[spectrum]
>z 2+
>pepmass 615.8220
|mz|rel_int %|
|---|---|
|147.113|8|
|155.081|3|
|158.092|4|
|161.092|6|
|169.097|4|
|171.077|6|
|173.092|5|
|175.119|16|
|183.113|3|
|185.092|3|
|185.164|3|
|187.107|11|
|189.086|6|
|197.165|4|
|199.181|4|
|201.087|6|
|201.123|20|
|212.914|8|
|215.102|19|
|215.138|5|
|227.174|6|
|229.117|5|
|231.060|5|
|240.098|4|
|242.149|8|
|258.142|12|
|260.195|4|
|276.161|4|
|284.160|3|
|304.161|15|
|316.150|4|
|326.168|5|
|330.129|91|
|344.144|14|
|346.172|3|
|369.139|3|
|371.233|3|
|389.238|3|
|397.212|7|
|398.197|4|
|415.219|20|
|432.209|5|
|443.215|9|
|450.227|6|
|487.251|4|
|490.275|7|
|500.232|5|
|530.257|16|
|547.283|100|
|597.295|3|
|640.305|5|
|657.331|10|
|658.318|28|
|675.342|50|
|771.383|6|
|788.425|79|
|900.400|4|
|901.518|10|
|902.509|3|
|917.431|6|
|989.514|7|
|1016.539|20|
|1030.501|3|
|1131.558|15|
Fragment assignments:
y1-NH3: 158.09
int. ST-CO: 161.09
int. ST-H2O: 171.08
y1: 175.12
int. PS: 185.09
a2: 187.11
int. ST: 189.09
int. II-CO: 199.18
int. DI-CO: 201.12
b2: 215.10
int. II: 227.17
int. DI: 229.12
int. DD: 231.06
int. IQ: 242.15
b3: 330.13
int. DDI: 344.14
y3-NH3: 346.17
a4: 415.22
b4: 443.22
y4: 450.23
y5-NH3: 530.26
y5: 547.28
y6-H2O: 657.33
y6-NH3: 658.32
y6: 675.34
y7: 788.43
y8: 901.52
y9: 1016.54
y10: 1131.56
Peptide: VDDIIQPSSTR (confidence 0.99)
PTMs: none
Calculated mass: 1229.6252 Da
Precursor error: +3.5 ppm
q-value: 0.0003
Protein match: Propionyl-CoA carboxylase beta chain, mitochondrial (PCCB, P05166)
Protein positions: 502-512
Taxon: Homo sapiens
Cleavage: one end was not made by the enzyme
Residues whose order the peaks leave open: S8-T10

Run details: Sample organism: Homo sapiens. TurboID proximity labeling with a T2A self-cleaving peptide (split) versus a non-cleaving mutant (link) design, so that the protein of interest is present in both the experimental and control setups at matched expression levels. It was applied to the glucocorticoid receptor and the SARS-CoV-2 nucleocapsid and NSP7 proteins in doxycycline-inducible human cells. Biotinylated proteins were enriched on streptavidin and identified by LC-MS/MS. The sample: material: cells; extract: streptavidin pull-down of biotinylated proteins. The proteins were cleaved with trypsin. The mass spectrometer was Q Exactive HF. Fragment peaks have been charge-reduced to 1+ wherever their charge could be determined.